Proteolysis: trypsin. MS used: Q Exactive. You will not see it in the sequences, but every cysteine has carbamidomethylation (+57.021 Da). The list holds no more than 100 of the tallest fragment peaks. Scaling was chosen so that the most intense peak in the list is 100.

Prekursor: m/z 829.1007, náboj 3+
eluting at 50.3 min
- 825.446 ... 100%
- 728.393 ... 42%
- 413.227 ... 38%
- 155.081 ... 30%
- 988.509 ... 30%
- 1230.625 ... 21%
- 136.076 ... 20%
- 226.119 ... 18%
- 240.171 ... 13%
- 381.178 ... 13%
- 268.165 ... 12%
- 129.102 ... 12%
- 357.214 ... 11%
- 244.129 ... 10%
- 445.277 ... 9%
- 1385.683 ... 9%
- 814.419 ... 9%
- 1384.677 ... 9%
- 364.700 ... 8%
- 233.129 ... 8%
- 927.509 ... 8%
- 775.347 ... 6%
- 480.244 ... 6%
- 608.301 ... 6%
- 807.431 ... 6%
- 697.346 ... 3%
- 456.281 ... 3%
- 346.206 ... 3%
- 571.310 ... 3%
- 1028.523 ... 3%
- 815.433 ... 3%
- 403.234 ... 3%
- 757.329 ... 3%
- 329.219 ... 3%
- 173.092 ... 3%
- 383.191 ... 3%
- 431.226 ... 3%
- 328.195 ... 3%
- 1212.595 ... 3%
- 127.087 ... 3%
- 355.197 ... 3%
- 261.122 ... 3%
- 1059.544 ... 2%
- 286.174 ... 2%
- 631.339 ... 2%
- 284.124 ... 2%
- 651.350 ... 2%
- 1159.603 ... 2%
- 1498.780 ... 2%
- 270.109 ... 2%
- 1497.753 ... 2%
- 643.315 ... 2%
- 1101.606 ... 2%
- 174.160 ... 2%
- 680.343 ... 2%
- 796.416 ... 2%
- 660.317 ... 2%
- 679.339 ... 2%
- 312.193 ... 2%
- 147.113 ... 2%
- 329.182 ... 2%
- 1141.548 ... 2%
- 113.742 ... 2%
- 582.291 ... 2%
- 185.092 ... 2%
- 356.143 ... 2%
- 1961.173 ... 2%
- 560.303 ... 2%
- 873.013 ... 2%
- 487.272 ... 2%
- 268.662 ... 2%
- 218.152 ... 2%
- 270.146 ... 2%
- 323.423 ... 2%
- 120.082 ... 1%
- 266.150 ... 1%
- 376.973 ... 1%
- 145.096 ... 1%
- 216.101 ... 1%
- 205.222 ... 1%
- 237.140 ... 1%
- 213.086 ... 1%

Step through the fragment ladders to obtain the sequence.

Precursor record: m/z 829.1007 | charge 3+ | neutral mass 2484.280 Da.

The y ladder begins at 19.018 (water plus a proton) and is read from the C-terminus:
y1 147.113: +128.095 = K
y2 218.152: +71.039 = A
y3 346.206: +128.054 = Q
y4 445.277: +99.071 = V
y5 560.303: +115.026 = D
y6 631.339: +71.036 = A
y7 728.393: +97.054 = P
y8 825.446: +97.053 = P
y9 988.509: +163.063 = Y
y10 1101.606: +113.097 = L/I
Gap between the last y ion and the whole peptide (MH+): 1383.68 = an open gap

b-ion series, N-terminus onward, starting at 1.007 (a proton):
b2 173.092: +172.085 = a gap consistent with A + T
b3 244.129: +71.037 = A
b4 357.214: +113.085 = L/I
b5 456.281: +99.067 = V
b6 571.310: +115.029 = D
b8 814.419: +243.109 = a gap consistent with D + K, or G + W
b9 927.509: +113.090 = L/I
b(n) 1230.625: +303.116 = an open gap

Given the precursor mass, the b ion at 1230.625 and the y ion at 1101.606 break bonds that are 154.06 apart: a gap consistent with G + P

Result: (172.085 Da)ALVD(243.109 Da)L(303.116 Da)(154.06 Da)LYPPADVQAK, incomplete where a mass is shown. Each L may be isoleucine.

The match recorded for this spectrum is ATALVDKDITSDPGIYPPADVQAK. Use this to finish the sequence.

AT weighs 172.085, for the gap of 172.085.
KD weighs 243.122, for the gap of 243.109.
TSD weighs 303.107, for the gap of 303.116.
PG weighs 154.074, for the gap of 154.06.
Its calculated mass is 2484.275 Da, and the precursor gives 2484.280.

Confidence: high
Fragment annotation:
- 147.113: y1
- 218.152: y2
- 346.206: y3
- 445.277: y4
- 560.303: y5
- 631.339: y6
- 728.393: y7
- 364.700: y7(2+)
- 825.446: y8
- 413.227: y8(2+)
- 988.509: y9
- 1101.606: y10
- 173.092: b2
- 244.129: b3
- 357.214: b4
- 456.281: b5
- 571.310: b6
- 814.419: b8
- 927.509: b9
- 1230.625: b12
- 1384.677: b14
- 129.102: y1-18
- 328.195: y3-18
- 329.182: y3-17
- 807.431: y8-18
- 155.081: b2-18
- 226.119: b3-18
- 796.416: b8-18
- 1212.595: b12-18
- 145.096: a2
- 329.219: a4
- 185.092: internal DP-28
- 213.086: internal DP
- 233.129: internal YP-28
- 261.122: internal YP
- 266.150: internal PPA
- 268.165: internal PGI
- 270.109: internal DPG
- 284.124: internal PAD
- 286.174: internal TAL
- 381.178: internal PPAD
- 383.191: internal DPGI
- 431.226: internal PGIY
- 480.244: internal PPADV
- 582.291: internal PADVQA
- 608.301: internal PPADVQ
- 136.076: imm. Y
- 1385.683: b14 M+1